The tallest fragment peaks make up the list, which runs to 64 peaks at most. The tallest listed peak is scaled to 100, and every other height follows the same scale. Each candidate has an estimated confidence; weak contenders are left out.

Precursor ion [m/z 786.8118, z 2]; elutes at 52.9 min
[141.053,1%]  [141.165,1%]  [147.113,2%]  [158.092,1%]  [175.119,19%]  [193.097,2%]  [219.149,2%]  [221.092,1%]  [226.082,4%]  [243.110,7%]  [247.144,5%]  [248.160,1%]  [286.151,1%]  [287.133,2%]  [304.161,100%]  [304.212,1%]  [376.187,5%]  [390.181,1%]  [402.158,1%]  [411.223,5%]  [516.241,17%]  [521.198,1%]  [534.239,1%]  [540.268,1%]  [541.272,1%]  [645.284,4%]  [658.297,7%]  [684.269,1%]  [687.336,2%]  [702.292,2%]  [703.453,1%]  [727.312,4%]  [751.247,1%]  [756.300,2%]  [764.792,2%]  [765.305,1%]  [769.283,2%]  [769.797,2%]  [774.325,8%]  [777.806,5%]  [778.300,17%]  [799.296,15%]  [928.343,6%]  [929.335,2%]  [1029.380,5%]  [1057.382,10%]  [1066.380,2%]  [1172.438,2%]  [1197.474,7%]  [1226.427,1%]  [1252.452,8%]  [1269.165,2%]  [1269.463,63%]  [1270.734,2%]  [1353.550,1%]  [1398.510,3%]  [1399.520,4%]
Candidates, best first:
#1 NQFTGNDEEPDER + a sodium ion in place of a proton (+21.982 Da) (site open) [0.90]
Fragment annotation: y1-NH3 (158.092); y1 (175.119); b2-NH3 (226.082); b2 (243.110); y2-H2O (286.151); y2-NH3 (287.133); y2 (304.161); b3 (390.181); y3-NH3 (402.158); y4 (516.241); y5 (645.284); y6 (774.325); prec-H2O++ (777.806); prec-NH3++ (778.300); b7 (799.296); b8 (928.343); b9 (1057.382); b11-NH3 (1252.452); b11 (1269.463); b12 (1398.510); b12 13C (1399.520)

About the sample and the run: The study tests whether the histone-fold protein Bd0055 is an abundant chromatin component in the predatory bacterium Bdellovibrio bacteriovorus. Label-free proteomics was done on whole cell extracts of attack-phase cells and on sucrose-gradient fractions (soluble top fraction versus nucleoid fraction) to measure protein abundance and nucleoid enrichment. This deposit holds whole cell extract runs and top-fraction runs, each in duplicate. Proteolysis: trypsin. Method used for fragmentation: HCD.